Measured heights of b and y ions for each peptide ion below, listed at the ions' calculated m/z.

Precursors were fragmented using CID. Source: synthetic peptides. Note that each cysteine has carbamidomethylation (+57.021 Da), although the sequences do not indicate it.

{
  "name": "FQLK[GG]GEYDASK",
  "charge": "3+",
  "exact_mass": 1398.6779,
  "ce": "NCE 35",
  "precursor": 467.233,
  "mzs": [562.78,583.27,276.13,506.24,769.34,316.18,409.21,389.22,420.21,583.78,305.18,631.36,292.14,712.31,385.17,548.26,356.66,490.75,627.29,817.42,234.14,344.69,626.81,688.38],
  "intensities": [100.0,35.0,31.0,31.0,23.0,18.0,16.0,14.0,14.0,10.0,7.0,7.0,6.0,5.0,4.0,4.0,3.0,3.0,3.0,3.0,2.0,2.0,2.0,2.0],
  "label": ["y9(2+)","y5","b2","y8(2+)","y7","b4(2+)","b6(2+)","b3","y4","b9(2+)","y3","b4","y5(2+)","y6","y7(2+)","b8(2+)","y6(2+)","b7(2+)","b10(2+)","b6","y2","b5(2+)","y10(2+)","b5"]
}

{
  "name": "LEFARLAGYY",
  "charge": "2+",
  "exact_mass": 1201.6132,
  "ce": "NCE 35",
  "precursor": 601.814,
  "mzs": [801.46,960.49,1021.55,511.28,858.48,402.17,243.13,730.42,345.14,480.75,813.43,617.34,182.08,742.39,586.29,473.20,390.20,461.24,545.27,1089.54,429.75],
  "intensities": [100.0,70.0,65.0,45.0,28.0,26.0,22.0,19.0,16.0,16.0,16.0,15.0,12.0,12.0,11.0,9.0,5.0,5.0,3.0,3.0,2.0],
  "label": ["b7","y8","b9","b9(2+)","b8","y3","b2","b6","y2","y8(2+)","y7","b5","y1","y6","y5","y4","b3","b4","y9(2+)","y9","b8(2+)"]
}

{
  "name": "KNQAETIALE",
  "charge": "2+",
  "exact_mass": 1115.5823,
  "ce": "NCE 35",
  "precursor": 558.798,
  "mzs": [988.49,485.27,874.45,856.45,969.54,261.14,546.31,428.73,243.15,746.39,445.27,393.21,442.24,371.20,286.15,332.18,571.28,675.36,785.42,672.33],
  "intensities": [100.0,80.0,59.0,33.0,28.0,17.0,15.0,13.0,11.0,10.0,6.0,4.0,4.0,3.0,2.0,2.0,2.0,2.0,2.0,1.0],
  "label": ["y9","b9(2+)","y8","b8","b9","y2","y5","b8(2+)","b2","y7","y4","b7(2+)","b4","b3","b5(2+)","y3","b5","y6","b7","b6"]
}

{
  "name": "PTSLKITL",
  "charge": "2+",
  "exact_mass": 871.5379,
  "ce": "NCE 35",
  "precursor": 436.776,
  "mzs": [674.44,371.23,775.49,199.11,741.45,233.15,640.40,474.33,527.32,587.41,399.22,132.10,346.23,286.14,320.71,388.25],
  "intensities": [100.0,39.0,34.0,33.0,23.0,22.0,22.0,11.0,11.0,11.0,8.0,5.0,4.0,3.0,2.0,2.0],
  "label": ["y6","b7(2+)","y7","b2","b7","y2","b6","y4","b5","y5","b4","y1","y3","b3","b6(2+)","y7(2+)"]
}

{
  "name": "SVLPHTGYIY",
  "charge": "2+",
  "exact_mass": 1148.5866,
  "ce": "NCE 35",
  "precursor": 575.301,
  "mzs": [968.52,850.41,482.25,963.49,855.44,182.08,484.76,187.11,300.19,295.17,428.22,753.36,534.30,616.30,635.35,531.78,692.37],
  "intensities": [100.0,95.0,93.0,67.0,28.0,25.0,21.0,19.0,19.0,13.0,4.0,3.0,2.0,2.0,2.0,1.0,1.0],
  "label": ["b9","y7","y8(2+)","y8","b8","y1","b9(2+)","b2","b3","y2","b8(2+)","y6","b5","y5","b6","y9(2+)","b7"]
}

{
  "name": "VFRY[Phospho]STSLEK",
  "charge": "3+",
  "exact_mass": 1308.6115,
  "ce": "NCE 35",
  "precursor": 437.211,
  "mzs": [605.78,532.24,476.27,577.32,389.24,403.25,323.64,367.16,417.68,247.14,147.11,238.64,276.16,517.74,582.26,646.27,664.35,733.31,289.16,332.68,834.35],
  "intensities": [100.0,43.0,22.0,12.0,8.0,8.0,5.0,4.0,4.0,3.0,2.0,2.0,2.0,2.0,2.0,2.0,2.0,2.0,1.0,1.0,1.0],
  "label": ["y9(2+)","y8(2+)","y4","y5","y3","b3","b4(2+)","b5(2+)","b6(2+)","b2","y1","y4(2+)","y2","b8(2+)","b9(2+)","b4","y6","b5","y5(2+)","y6(2+)","b6"]
}